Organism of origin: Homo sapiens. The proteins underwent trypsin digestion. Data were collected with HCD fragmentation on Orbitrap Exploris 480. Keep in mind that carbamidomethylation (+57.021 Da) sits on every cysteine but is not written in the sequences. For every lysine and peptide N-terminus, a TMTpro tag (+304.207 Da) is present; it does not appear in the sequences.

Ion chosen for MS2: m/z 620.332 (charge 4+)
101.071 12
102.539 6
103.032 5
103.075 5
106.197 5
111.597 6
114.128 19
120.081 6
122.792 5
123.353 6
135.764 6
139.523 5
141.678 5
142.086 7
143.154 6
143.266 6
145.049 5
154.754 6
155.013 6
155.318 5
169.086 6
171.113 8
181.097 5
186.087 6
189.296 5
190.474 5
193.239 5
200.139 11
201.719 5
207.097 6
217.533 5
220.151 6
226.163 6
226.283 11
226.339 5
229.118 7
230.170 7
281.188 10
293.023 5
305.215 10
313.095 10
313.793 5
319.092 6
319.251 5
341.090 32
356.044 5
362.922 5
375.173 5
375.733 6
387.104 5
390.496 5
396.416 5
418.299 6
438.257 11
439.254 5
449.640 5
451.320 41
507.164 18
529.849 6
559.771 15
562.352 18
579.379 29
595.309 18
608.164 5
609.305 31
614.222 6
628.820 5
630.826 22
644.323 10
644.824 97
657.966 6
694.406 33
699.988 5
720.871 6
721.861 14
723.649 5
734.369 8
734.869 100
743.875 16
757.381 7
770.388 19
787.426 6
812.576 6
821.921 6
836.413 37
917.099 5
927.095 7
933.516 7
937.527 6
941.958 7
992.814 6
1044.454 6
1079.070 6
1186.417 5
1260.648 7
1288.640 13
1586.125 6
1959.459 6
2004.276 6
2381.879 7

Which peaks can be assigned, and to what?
{"b9-H2O++": 734.869, "b7++": 644.824, "y1": 451.320, "b11++": 836.413, "y3": 694.406, "b6++": 609.305, "y2": 579.379, "b10-H2O++": 770.388, "y2-NH3": 562.352, "b9++": 743.875, "b5++": 559.771, "b7": 1288.640, "imm Q": 101.071, "b4++": 438.257, "intact tag": 305.215, "int(VA)": 171.113, "b13-NH3++": 941.958, "a7": 1260.648, "int(LD)": 229.118, "y1++": 226.163, "b1": 418.299, "int(AN)": 186.087}

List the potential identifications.
- IWRDY[Phospho]VAPTANLDQK (99%)

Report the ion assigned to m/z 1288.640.
The m/z 1288.640 peak is b7, meaning the first 7 residues (IWRDYVA), charge 1+.